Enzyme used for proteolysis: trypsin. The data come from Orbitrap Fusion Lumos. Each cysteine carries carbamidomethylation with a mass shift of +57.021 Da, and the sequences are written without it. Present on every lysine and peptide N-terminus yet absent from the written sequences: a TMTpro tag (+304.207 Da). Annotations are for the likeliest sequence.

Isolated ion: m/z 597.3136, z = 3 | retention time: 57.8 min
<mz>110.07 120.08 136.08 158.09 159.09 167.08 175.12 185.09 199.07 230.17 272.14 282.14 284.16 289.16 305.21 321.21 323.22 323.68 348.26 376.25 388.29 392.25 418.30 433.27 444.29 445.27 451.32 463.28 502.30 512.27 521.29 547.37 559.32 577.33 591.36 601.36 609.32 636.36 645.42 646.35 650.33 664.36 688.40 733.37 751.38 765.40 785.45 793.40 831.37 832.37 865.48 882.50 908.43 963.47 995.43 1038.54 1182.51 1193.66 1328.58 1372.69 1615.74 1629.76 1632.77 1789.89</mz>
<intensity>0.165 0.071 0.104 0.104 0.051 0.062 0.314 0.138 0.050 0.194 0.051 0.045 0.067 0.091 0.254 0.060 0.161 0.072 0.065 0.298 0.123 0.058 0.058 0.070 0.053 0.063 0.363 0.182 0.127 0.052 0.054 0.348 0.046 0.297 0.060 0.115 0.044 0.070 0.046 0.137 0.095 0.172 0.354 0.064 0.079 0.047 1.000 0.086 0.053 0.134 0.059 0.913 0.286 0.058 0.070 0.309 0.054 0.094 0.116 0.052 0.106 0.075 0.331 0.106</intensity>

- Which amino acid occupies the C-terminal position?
  That is arginine (R).

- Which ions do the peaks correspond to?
  175.12: y1; 502.30: y4; 601.36: y5; 688.40: y6; 785.45: y7; 882.50: y8; 376.25: b1; 463.28: b2; 577.33: b3; 664.36: b4; 793.40: b5; 908.43: b6; 158.09: y1-NH3; 865.48: y8-NH3; 445.27: b2-H2O; 559.32: b3-H2O; 646.35: b4-H2O; 348.26: a1; 636.36: a4; 765.40: a5; 167.08: internal PS-H2O; 185.09: internal PS; 282.14: internal PPS; 284.16: internal PSV; 512.27: internal PSVVE; 609.32: internal PPSVVE; 305.21: intact tag

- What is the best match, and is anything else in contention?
  1) ASNSEDPPSVVEVR, probability 99%

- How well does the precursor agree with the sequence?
  m/z calculated: 597.3132. Resulting error: +0.6 ppm.